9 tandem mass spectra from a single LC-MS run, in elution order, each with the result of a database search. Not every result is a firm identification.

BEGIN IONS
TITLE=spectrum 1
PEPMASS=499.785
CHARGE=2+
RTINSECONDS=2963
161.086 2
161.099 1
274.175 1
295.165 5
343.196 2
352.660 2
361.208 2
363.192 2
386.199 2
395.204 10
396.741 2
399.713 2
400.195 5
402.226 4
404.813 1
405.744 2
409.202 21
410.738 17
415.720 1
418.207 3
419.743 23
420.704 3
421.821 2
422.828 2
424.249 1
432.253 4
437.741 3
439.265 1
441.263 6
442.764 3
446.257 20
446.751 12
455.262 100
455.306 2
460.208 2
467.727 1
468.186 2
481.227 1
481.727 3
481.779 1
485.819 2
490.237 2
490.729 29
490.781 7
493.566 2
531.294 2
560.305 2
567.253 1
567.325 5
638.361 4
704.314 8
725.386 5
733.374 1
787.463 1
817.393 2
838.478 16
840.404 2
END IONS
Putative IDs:
- NPKVQASLAA (0.99)
Peak identities: 455.26 = b9++, 419.74 = b8++, 446.26 = b9-H2O++, 410.74 = b8-H2O++, 838.48 = b8+, 446.75 = b9-NH3++, 490.78 = parent-H2O++, 567.33 = b5+, 725.39 = b7+, 638.36 = b6+, 442.76 = y9++, 361.21 = y4+, 560.31 = y6+, 343.20 = y4-H2O+, 439.27 = b4+, 274.18 = y3+, 787.46 = y8+

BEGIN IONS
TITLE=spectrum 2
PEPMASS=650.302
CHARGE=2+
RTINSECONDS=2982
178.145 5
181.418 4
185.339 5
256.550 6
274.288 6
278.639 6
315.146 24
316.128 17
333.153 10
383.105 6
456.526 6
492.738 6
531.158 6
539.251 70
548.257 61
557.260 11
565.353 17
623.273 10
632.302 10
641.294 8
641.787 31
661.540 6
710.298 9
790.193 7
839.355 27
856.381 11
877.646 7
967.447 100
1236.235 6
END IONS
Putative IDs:
- RSYSESEKQW (0.95)
Peak identities: 967.45 = b8+, 539.25 = b9-H2O++, 548.26 = b9++, 641.79 = parent-NH3++, 839.36 = b7+, 315.15 = y2-H2O+, 316.13 = y2-NH3+, 333.15 = y2+, 623.27 = b5+, 710.30 = b6+, 641.29 = parent-H2O++

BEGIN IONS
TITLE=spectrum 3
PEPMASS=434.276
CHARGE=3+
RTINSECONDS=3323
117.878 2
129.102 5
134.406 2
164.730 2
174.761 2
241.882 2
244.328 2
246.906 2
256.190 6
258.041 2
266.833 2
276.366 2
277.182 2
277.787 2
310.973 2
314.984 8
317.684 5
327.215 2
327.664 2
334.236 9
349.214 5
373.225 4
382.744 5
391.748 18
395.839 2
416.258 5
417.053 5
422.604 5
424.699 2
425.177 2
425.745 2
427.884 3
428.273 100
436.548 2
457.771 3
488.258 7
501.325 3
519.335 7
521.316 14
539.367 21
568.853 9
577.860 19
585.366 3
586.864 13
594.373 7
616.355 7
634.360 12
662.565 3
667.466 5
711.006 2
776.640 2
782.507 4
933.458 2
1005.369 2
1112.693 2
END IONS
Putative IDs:
- LGRLVKDMKIK (0.98)
Peak identities: 428.27 = parent-H2O+++, 539.37 = b5+, 577.86 = b10++, 391.75 = b7++, 521.32 = b9++, 634.36 = y5+, 568.85 = b10-H2O++, 334.24 = b6++, 519.34 = y4+, 594.37 = y10++, 616.36 = y5-H2O+, 488.26 = internal DMKI, 317.68 = y5++, 382.74 = b7-H2O++, 667.47 = b6+, 129.10 = y1-H2O+, 373.23 = internal MKI, 585.37 = y10-H2O++, 501.33 = y4-H2O+, 1112.69 = y9-H2O+, 327.22 = b3+

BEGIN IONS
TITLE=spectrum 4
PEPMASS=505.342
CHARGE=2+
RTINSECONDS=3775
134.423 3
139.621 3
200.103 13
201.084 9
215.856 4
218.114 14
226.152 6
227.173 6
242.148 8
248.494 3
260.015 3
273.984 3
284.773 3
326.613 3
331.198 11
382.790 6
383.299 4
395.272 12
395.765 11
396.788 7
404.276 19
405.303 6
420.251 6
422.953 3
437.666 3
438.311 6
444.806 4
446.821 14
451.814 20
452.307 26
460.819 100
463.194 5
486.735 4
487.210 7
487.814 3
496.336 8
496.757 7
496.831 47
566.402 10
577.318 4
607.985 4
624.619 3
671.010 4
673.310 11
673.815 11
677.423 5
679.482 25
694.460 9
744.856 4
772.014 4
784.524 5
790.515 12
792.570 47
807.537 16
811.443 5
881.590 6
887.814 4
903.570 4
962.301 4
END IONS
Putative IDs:
- KPKVIIIQA (0.99)
Peak identities: 460.82 = b8++, 496.83 = parent-NH3++, 792.57 = b7+, 452.31 = b8-NH3++, 679.48 = b6+, 451.81 = b8-H2O++, 218.11 = y2+, 200.10 = y2-H2O+, 331.20 = y3+, 566.40 = b5+, 201.08 = y2-NH3+, 496.34 = parent-H2O++, 242.15 = internal IQ, 396.79 = b7++, 226.15 = b2+, 881.59 = y8+, 438.31 = internal PKVI, 227.17 = internal II, 784.52 = y7+

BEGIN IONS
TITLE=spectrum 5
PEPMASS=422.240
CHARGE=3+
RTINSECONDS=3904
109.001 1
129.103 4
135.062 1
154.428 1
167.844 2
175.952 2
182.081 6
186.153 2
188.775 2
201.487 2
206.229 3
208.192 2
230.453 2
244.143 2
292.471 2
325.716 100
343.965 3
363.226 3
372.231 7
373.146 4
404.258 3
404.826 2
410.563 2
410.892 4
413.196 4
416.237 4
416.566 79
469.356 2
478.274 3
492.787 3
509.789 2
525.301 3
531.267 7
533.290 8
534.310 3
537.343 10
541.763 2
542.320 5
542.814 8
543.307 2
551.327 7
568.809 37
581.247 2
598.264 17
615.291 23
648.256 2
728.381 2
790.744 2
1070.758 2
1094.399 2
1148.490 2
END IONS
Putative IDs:
- KAWNDIKKVY (0.99)
Peak identities: 325.72 = y5++, 416.57 = parent-NH3+++, 568.81 = y9++, 615.29 = b5+, 598.26 = b5-NH3+, 537.34 = y4+, 533.29 = y8++, 182.08 = y1+, 542.32 = b9++, 416.24 = parent-H2O+++, 492.79 = b8++, 728.38 = b6+

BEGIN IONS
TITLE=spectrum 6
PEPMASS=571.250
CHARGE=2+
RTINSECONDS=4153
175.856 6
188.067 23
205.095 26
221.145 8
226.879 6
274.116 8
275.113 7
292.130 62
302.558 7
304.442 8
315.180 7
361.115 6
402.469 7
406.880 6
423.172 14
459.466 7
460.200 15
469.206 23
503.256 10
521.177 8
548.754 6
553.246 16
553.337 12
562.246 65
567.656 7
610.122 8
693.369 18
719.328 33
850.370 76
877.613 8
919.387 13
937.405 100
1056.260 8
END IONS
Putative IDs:
- ASRTSSEMSW (0.99)
Peak identities: 937.41 = b9+, 850.37 = b8+, 562.25 = parent-H2O++, 292.13 = y2+, 719.33 = b7+, 205.10 = y1+, 469.21 = b9++, 460.20 = b9-H2O++, 423.17 = y3+, 919.39 = b9-H2O+, 503.26 = b5+, 274.12 = y2-H2O+, 315.18 = b3+

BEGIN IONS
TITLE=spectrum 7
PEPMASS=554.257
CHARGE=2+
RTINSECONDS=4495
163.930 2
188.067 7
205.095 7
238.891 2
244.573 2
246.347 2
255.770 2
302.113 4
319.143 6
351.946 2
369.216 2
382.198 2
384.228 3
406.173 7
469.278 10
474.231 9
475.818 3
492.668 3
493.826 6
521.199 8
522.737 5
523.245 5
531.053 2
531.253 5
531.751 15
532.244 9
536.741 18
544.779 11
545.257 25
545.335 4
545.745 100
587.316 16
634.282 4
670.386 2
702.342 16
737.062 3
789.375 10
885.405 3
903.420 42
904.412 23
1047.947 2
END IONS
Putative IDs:
- RSTELDSNW (0.99)
Peak identities: 545.75 = parent-NH3++, 903.42 = b8+, 545.26 = parent-H2O++, 587.32 = b5+, 702.34 = b6+, 789.38 = b7+, 474.23 = b4+, 521.20 = y4+, 406.17 = y3+, 205.10 = y1+, 319.14 = y2+, 634.28 = y5+, 302.11 = y2-NH3+, 885.41 = b8-H2O+

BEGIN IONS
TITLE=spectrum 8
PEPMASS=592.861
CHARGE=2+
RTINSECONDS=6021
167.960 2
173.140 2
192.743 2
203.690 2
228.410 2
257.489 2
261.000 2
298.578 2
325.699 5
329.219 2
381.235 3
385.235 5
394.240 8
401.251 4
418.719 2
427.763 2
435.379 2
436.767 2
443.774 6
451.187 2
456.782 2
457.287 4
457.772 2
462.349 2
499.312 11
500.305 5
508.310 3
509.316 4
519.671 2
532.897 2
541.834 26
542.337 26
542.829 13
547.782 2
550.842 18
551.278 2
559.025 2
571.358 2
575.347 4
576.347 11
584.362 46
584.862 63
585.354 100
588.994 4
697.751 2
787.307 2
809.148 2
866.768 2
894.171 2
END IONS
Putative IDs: no peptide assigned

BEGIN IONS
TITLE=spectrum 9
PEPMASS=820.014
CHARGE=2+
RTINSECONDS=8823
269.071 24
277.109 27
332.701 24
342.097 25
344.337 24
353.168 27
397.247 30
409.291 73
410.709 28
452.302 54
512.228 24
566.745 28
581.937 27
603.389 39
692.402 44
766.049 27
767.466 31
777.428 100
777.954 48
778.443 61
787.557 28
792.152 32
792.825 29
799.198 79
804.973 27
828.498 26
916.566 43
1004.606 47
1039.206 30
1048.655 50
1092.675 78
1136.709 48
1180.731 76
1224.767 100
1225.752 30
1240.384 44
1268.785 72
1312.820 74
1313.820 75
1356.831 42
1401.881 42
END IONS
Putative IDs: unknown

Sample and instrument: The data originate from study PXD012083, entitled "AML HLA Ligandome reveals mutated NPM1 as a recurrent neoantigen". Species of origin: Homo sapiens. Sample conditions: material: peripheral blood mononuclear cells; clinical group: acute myeloid leukemia; extract: HLA-bound peptides (immunoprecipitation). Protease treatment was omitted before the peptides were measured. Tandem mass spectra were obtained by CID.